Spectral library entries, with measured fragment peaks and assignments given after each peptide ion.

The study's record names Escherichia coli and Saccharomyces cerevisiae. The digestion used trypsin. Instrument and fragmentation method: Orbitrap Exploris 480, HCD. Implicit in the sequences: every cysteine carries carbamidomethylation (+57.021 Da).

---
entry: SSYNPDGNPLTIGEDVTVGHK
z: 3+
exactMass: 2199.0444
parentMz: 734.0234
m_z: [136.076,147.076,157.062,175.071,183.149,187.144,195.088,211.144,213.088,215.139,223.108,233.091,250.119,251.104,261.087,266.162,270.109,278.114,284.172,294.183,312.191,320.124,323.182,338.136,341.194,356.158,366.141,367.126,384.152,407.156,440.264,452.175,471.239,481.196,498.197,541.307,566.295,577.262,594.287,640.378,674.366,677.326,679.811,683.373,695.334,755.410,790.411,795.365,801.280,809.403,817.308,818.296,835.316,865.940,874.945,884.455,923.458,941.470,987.937,1054.552,1137.587,1155.600,1268.677,1365.740]
relInt: [100,9,5,9,6,7,4,4,5,3,5,8,7,3,5,4,3,27,7,7,4,23,3,7,16,4,4,5,28,8,6,8,4,4,5,11,4,6,3,8,5,8,3,7,6,10,4,4,4,3,3,10,12,7,25,9,5,56,5,23,3,32,4,22]
assignment: ["immonium Y","a2","b2-H2O","b2","internal PL-CO","internal LT-CO","internal GH","internal PL","internal PD","internal LT","internal SY-CO","internal SY-H2O","internal YN-CO","internal SY",null,"y2-H2O","internal PDG","internal YN","y2","internal PLT-H2O","internal PLT","b3-H2O","y3-H2O","b3","y3",null,null,null,"internal NPDG",null,"y4","b4","y9++",null,null,"y5",null,null,"internal PDGNPL","y6","y13-H2O++",null,null,"y13++",null,"y7",null,null,null,null,"b8-H2O","b8-NH3","b8","y17-H2O++","y17++","y8","y9-H2O","y9",null,"y10","y11-H2O","y11","y12","y13"]
ID confidence: secure